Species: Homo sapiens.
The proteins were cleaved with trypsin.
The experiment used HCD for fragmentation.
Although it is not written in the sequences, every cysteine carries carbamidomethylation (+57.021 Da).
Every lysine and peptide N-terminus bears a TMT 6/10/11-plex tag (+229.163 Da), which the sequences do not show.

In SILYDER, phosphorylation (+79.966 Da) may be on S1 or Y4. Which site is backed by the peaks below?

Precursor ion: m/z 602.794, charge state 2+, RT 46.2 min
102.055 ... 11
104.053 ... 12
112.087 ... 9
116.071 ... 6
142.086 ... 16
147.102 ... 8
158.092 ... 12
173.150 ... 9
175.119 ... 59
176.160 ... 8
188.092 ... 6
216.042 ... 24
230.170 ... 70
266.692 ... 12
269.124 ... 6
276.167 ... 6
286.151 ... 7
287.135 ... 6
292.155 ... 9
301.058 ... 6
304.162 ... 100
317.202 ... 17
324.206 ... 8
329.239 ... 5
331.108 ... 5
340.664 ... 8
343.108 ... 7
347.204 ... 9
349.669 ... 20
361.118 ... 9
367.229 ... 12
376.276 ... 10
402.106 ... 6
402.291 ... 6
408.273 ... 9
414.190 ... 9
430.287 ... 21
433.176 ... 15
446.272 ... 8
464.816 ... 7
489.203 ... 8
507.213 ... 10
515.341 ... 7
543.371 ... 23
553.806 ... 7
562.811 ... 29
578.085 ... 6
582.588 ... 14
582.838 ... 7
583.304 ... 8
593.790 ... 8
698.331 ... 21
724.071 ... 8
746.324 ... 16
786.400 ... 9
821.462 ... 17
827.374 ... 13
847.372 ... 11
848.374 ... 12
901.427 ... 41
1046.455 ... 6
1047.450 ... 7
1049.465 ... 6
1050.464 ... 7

b1 at 317.202, b2 at 430.287 and b3 at 543.371 will fit Y4 but will not fit S1. It sits on Y4: SILY(+79.97)DER.

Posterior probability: 99%
What each peak is:
304.162 → y2
230.170 → tag ion
175.119 → y1
901.427 → b5
216.042 → immonium Y(ph)
543.371 → b3
430.287 → b2
317.202 → b1
158.092 → y1-NH3
102.055 → immonium E
112.087 → immonium R-NH3
786.400 → b4
593.790 → prec-H2O++
286.151 → y2-H2O
553.806 → prec-H3PO4++
287.135 → y2-NH3
402.291 → a2